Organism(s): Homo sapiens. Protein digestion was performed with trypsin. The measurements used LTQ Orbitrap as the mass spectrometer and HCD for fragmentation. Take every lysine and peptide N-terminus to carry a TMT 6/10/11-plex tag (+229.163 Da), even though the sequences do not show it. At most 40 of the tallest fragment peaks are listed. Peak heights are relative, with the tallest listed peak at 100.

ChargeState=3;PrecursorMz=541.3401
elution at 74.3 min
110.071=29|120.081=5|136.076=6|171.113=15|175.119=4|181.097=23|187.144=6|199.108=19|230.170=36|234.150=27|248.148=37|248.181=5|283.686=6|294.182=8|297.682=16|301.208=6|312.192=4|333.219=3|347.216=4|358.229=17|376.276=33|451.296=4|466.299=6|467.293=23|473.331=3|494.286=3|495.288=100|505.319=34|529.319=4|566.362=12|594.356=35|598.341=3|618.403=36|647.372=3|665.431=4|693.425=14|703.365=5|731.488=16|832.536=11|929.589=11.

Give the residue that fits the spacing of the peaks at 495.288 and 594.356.
For a gap of 99.068, the match is valine (V), with residue mass 99.068.

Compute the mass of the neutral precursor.
Multiplying (m/z − 1.00728) by 3 gives a neutral mass of 1620.998 Da.

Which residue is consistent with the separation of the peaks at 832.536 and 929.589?
A difference of 97.053 is observed; it matches proline (P), residue mass 97.053.

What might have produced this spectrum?
AGHVVPTILEK (prob. 99%)

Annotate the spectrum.
376.28: y1+, 505.32: y2+, 618.40: y3+, 731.49: y4+, 832.54: y5+, 929.59: y6+, 301.21: b1+, 358.23: b2+, 495.29: b3+, 248.15: b3++, 594.36: b4+, 297.68: b4++, 693.43: b5+, 347.22: b5++, 467.29: a3+, 566.36: a4+, 665.43: a5+, 171.11: int PT-CO, 181.10: int PT-H2O, 199.11: int PT, 294.18: int PTI-H2O, 312.19: int PTI, 110.07: H immonium, 230.17: tag ion

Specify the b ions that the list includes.
b1, b2, b3, b4 and b5.

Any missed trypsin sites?
Missed cleavages: none.

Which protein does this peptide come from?
Cytoskeleton-associated protein 5 (CKAP5, Q14008), residues 359 to 369.